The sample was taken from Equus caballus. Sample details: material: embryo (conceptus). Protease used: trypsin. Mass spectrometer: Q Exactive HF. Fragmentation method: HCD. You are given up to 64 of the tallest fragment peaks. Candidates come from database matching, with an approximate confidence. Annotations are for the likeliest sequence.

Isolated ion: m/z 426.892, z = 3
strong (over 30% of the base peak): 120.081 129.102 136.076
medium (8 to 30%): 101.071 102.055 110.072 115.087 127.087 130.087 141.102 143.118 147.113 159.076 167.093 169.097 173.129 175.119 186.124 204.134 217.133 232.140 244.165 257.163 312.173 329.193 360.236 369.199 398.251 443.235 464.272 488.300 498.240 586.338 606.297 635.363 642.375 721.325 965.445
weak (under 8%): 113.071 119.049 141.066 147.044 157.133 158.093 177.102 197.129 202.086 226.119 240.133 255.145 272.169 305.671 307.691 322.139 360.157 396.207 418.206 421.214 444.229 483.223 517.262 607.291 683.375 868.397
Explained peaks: 175.119 y1 +R; 272.169 y2 +P; 329.193 y3 +G; 443.235 y4 +N; 606.297 y5 +Y; 721.325 y6 +D; 868.397 y7 +F; 965.445 y8 +P; 483.223 y8^2; 186.124 b2 +KG; 158.093 y1-17; 255.145 y2-17; 169.097 b2-17; 421.214 precursor-17^3; 360.157 PFD internal; 120.081 imm(F); 136.076 imm(Y)
Top candidate: KGKPFDYNGPR
Assignment confidence: 99%
Close rivals: none
Mods: none; Monoisotopic mass: 1277.6517 Da; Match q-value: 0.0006; Taxon: Equus caballus; Order not fixed by the main ion series: K1-G2